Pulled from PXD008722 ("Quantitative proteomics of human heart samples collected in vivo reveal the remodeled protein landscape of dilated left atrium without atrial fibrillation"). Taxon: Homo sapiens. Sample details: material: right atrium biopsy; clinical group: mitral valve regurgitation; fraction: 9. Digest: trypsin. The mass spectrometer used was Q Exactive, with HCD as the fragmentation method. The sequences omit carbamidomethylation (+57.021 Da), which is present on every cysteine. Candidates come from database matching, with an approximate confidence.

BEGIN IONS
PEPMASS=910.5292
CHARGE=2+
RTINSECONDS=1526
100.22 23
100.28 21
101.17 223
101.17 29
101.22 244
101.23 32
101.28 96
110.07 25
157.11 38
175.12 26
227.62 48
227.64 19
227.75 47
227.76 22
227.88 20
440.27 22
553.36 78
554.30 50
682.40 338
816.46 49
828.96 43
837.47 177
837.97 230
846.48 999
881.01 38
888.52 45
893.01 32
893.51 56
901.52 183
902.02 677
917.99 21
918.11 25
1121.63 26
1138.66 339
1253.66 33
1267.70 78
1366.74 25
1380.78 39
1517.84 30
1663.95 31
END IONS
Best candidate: RVVVITQNIDELHRK (prob. 99%)
Mods: none
Calculated monoisotopic mass: 1819.0428 Da
Mass error: +0.6 ppm
Explained intensity: 52%
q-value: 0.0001
Peak annotations:
| m/z | ion |
|---|---|
| 440.27 | y3 +HRK |
| 553.36 | y4 +L |
| 682.40 | y5 +E |
| 1253.66 | y10 |
| 1366.74 | y11 +I |
| 1663.95 | y14 +VVV |
| 1138.66 | b10 |
| 1267.70 | b11 +E |
| 1380.78 | b12 +L |
| 1517.84 | b13 +H |
| 837.47 | b14++ +R |
| 1121.63 | b10-NH3 |
| 828.96 | b14-NH3++ |
| 901.52 | precursor-H2O++ |
| 902.02 | precursor-NH3++ |
| 110.07 | immonium H |
| 837.97 | b14++ isotope |